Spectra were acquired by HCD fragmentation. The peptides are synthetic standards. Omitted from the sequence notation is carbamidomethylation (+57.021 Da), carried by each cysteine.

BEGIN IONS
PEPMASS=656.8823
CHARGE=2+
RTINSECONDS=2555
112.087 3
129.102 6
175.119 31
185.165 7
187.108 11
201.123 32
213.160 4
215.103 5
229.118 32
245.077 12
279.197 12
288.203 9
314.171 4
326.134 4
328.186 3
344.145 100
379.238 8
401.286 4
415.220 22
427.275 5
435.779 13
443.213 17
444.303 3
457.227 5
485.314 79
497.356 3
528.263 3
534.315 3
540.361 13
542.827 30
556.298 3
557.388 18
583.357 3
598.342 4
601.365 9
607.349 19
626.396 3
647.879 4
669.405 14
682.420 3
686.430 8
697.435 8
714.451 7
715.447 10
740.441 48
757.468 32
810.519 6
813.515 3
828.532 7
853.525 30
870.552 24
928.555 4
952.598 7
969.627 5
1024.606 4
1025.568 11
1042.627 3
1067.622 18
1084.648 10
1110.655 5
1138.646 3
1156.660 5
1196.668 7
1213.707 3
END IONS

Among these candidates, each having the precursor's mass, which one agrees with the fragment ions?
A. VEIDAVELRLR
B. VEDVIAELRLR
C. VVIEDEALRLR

Answer: B, VEDVIAELRLR. Compare the matched b and y ions: 14 for A, 20 for B and 11 for C.

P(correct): 99%
Peaks accounted for: 112.087 Imm-R-17, 175.119 y1, 185.165 internal VI-28, 187.108 internal DV-28, 201.123 a2, 213.160 internal VI, 215.103 internal DV, 229.118 b2, 245.077 internal ED, 288.203 y2, 314.171 internal IAE, 326.134 b3-18, 328.186 internal DVI, 344.145 b3, 379.238 y6^2+, 415.220 a4, 427.275 y3-17, 435.779 y7^2+, 443.213 b4, 444.303 y3, 457.227 internal EDVI, 485.314 y8^2+, 534.315 y9-17^2+, 540.361 y4-17, 542.827 y9^2+, 556.298 b5, 557.388 y4, 598.342 y10-18^2+, 607.349 y10^2+, 647.879 prec-18^2+, 669.405 y5-17, 686.430 y5, 740.441 y6-17, 757.468 y6, 853.525 y7-17, 870.552 y7, 952.598 y8-17, 969.627 y8, 1025.568 b9, 1067.622 y9-17, 1084.648 y9, 1110.655 a10, 1138.646 b10, 1196.668 y10-17